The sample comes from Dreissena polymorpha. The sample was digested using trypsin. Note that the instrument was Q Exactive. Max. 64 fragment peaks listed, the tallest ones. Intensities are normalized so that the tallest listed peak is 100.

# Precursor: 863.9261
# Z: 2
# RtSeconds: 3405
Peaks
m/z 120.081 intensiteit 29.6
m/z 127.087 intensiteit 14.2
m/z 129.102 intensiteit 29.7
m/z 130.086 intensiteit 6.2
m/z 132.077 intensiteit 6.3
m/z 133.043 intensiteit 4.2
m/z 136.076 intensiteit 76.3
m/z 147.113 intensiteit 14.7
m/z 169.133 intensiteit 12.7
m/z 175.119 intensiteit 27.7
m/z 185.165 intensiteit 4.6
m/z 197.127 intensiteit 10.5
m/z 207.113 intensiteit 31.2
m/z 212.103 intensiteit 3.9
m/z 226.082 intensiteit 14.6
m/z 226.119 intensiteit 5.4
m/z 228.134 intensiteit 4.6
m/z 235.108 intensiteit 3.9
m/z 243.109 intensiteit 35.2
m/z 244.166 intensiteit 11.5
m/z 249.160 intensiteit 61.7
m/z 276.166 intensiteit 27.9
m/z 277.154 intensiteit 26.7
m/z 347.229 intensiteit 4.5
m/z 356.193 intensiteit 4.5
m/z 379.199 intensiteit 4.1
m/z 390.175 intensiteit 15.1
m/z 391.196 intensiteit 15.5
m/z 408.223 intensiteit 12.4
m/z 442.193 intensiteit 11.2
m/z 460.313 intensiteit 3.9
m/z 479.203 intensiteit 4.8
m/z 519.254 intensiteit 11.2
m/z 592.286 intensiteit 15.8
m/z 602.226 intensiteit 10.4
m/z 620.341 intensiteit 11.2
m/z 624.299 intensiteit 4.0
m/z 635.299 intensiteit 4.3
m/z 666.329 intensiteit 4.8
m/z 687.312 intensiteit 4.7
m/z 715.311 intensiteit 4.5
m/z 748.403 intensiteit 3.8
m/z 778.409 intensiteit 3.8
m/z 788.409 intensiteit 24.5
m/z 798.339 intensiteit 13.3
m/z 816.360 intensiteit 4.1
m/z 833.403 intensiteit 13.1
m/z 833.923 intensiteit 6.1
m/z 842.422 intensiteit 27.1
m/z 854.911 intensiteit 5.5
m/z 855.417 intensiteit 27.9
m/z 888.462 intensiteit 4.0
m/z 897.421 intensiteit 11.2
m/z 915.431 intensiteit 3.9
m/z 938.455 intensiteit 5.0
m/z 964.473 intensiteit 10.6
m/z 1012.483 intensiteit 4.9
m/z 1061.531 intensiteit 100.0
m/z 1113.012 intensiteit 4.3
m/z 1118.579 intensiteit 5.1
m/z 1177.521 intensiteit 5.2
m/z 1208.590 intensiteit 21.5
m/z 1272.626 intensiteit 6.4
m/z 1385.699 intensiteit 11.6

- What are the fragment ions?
  - 147.11: y1
- 347.23: y3
- 460.31: y4
- 620.34: y5
- 748.40: y6
- 964.47: y8
- 1061.53: y9
- 1208.59: y10
- 277.15: b2
- 391.20: b3
- 519.25: b4
- 666.33: b5
- 129.10: y1-H2O
- 130.09: y1-NH3
- 249.16: a2
- 854.91: precursor-H2O++
- 855.42: precursor-NH3++
- 228.13: int(IN)
- 243.11: int(NQ)
- 356.19: int(INQ)
- 390.18: int(NQF)
- 442.19: int(PSEQ)
- 602.23: int(PSEQC(cam))
- 715.31: int(PSEQC(cam)I)
- 120.08: immonium F
- 133.04: immonium C(cam)
- 136.08: immonium Y

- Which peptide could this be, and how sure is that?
  YINQFPSEQC(cam)ITVK
Estimated confidence: 0.99